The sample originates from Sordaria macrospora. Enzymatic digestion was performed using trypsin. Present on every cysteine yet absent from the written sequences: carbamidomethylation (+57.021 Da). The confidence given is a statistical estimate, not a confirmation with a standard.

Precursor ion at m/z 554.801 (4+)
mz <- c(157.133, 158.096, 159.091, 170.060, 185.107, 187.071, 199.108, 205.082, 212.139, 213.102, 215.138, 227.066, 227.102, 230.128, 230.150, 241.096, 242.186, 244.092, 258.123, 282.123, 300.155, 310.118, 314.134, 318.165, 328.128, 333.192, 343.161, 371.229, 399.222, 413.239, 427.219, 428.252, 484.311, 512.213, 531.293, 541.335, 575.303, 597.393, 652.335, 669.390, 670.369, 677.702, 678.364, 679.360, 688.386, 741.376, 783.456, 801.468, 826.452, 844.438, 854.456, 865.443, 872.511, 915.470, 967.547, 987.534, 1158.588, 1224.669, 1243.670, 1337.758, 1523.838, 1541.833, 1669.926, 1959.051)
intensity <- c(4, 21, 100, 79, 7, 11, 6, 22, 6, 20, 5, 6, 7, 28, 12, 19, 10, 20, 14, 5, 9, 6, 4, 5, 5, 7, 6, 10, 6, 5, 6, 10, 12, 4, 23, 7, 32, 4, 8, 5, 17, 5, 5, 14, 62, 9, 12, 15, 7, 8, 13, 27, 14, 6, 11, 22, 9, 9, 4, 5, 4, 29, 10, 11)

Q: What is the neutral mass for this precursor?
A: 2215.175 Da, found by subtracting 1.00728 from the m/z and multiplying the difference by 4.

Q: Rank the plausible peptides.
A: WASTTKPESLKDAILKELGE
Conf.: secure

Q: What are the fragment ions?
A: 159.091 immonium W, 187.071 y2-H2O, 199.108 internal-PE-CO, 205.082 y2, 212.139 internal-TK-H2O, 227.102 internal-PE, 230.128 a2, 230.150 internal-TK, 242.186 internal-LK, 258.123 b2, 300.155 y3-H2O, 314.134 internal-PES, 318.165 y3, 371.229 internal-LKE, 413.239 internal-DAIL, 427.219 internal-PESL, 428.252 internal-TTKP, 484.311 internal-ILKE, 575.303 y5, 670.369 y6-H2O, 688.386 y6, 783.456 y7-H2O, 801.468 y7, 872.511 y8, 987.534 y9, 1523.838 y14-H2O, 1541.833 y14, 1669.926 y15, 1959.051 y18

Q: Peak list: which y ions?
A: y2, y3, y5, y6, y7, y8, y9, y14, y15 and y18.

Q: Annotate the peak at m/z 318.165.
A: The ion y3 gives the peak at m/z 318.165; it corresponds to the last 3 residues (LGE), charge 1+.